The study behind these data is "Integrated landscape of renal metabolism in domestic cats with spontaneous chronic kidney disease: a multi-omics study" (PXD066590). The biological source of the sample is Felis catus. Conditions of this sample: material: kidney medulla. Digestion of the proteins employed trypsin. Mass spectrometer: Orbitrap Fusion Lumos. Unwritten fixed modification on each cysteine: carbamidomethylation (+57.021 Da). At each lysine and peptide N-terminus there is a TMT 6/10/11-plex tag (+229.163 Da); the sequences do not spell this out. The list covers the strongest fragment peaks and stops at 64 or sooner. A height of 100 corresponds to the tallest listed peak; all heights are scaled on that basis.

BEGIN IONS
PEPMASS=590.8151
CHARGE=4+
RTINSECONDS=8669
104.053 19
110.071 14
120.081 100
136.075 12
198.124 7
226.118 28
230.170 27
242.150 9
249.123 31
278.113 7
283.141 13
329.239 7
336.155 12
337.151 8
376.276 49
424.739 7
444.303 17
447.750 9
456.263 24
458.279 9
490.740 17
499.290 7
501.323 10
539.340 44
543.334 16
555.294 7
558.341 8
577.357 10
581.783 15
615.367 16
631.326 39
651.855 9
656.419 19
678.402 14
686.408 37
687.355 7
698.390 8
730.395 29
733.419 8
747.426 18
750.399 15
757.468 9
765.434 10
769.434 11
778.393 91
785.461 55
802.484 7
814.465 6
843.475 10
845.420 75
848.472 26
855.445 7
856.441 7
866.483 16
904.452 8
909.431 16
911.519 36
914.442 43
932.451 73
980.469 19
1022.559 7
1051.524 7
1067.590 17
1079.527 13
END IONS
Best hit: TADGGFMAVGAIEPQFYK (firm)
PTMs: only the fixed ones
Calculated mass: 2359.2288 Da
Error: +1.1 ppm
Bonds covered: 9 of 17
Neutral mass: 2359.231 Da
What each peak is:
376.276,y1
539.340,y2
686.408,y3
814.465,y4
911.519,y5
456.263,y5 2+
631.326,b5
778.393,b6
909.431,b7
980.469,b8
447.750,y5-NH3 2+
1022.559,y6-H2O
750.399,a6
242.150,internal-GAI
104.053,immonium M
120.081,immonium F
136.075,immonium Y
230.170,whole tag